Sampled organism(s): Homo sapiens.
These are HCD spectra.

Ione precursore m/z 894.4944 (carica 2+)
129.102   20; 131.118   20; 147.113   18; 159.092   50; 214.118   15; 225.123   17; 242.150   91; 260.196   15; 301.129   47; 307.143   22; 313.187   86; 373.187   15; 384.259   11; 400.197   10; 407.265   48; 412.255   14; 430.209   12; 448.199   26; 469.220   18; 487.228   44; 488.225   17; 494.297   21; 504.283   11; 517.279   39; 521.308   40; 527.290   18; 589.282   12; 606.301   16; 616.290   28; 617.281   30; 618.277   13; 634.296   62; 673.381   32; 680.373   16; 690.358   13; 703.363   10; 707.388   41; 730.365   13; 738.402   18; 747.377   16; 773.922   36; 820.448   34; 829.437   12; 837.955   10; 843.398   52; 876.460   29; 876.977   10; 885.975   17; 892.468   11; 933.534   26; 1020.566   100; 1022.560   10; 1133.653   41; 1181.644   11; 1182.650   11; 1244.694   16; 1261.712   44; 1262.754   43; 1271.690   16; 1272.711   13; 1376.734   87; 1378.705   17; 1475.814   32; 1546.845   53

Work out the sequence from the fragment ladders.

Neutral mass 1786.974 Da (precursor m/z 894.4944, 2+).

y series read C-terminus first; origin at water plus a proton (19.018):
y1 147.113: +128.095 = K
y2 307.143: +160.030 = C(+57.02)
y4 517.279: +210.136 = a gap consistent with L/I + P
y5 673.381: +156.102 = R
y6 820.448: +147.067 = F
y7 933.534: +113.086 = L/I
y8 1020.566: +87.032 = S
y9 1133.653: +113.087 = L/I
y10 1261.712: +128.059 = Q
y11 1376.734: +115.022 = D
y12 1475.814: +99.080 = V
y13 1546.845: +71.031 = A
Step from the last y ion to MH+: 241.14 = a gap consistent with L/I + Q

For the b series, read from the N-terminus and start from a proton (1.007):
b2 242.150: +241.143 = a gap consistent with L/I + Q
b3 313.187: +71.037 = A
b4 412.255: +99.068 = V

These singly charged ions give only part of the sequence: [gap 241.143]AVDQLSLFR[gap 210.136]C(cam)K. Each L may be isoleucine.

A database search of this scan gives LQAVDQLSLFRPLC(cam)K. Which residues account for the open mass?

241.143 = LQ (calculated 241.143)
210.136 = PL (calculated 210.137)
Peptide mass: 1786.976 Da (calculated).

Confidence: very high, 99%
Peak identities:
129.102  y1-H2O
147.113  y1
225.123  b2-NH3
242.150  b2
307.143  y2
313.187  b3
384.259  a4
412.255  b4
517.279  y4
673.381  y5
738.402  y12 2+
773.922  y13 2+
820.448  y6
829.437  y14-NH3 2+
837.955  y14 2+
885.975  p-NH3 2+
933.534  y7
1020.566  y8
1133.653  y9
1261.712  y10
1376.734  y11
1475.814  y12
1546.845  y13